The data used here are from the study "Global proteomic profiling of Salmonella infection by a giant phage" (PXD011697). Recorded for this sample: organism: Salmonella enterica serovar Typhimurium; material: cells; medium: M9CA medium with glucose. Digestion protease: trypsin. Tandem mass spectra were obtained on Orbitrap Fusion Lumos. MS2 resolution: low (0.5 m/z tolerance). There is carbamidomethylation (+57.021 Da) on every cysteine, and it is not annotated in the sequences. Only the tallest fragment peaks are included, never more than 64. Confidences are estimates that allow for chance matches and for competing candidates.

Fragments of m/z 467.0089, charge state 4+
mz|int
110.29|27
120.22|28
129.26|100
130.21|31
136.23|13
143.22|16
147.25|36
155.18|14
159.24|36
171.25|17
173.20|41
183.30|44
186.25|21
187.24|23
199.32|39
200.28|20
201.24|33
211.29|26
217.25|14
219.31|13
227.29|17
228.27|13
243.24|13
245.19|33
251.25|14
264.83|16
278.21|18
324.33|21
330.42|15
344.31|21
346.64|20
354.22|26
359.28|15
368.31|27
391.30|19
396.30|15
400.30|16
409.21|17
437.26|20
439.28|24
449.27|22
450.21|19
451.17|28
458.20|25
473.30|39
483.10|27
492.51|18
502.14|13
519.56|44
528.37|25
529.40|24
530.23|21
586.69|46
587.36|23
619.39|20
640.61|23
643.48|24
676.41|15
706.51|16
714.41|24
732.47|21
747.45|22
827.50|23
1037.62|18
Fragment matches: y1 +K (147.25), y2 +M (278.21), y3 +I (391.30), y4 +H (528.37), y4++ (264.83), y5 +W (714.41), y6 +L (827.50), y8 +PI (1037.62), y8++ (519.56), y11++ +GGK (640.61), b2 +PM[Oxidation] (245.19), b3 +V (344.31), b4 +E (473.30), b6 +IG (643.48), y1-H2O (129.26), a2 (217.25), imm(H) (110.29), imm(W) (159.24)
Best match: PM[Oxidation]VEIGGKPILWHIMK
Assignment confidence: 0.99
Modifications: oxidation on M2
Elemental formula: C87H141N21O20S2
Monoisotopic mass: 1864.0103 Da
Precursor error: -2.0 ppm
Cleavages seen: 12 of 15
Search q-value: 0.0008
Order not shown by the fragments: P1-M2, G7-K8, P9-I10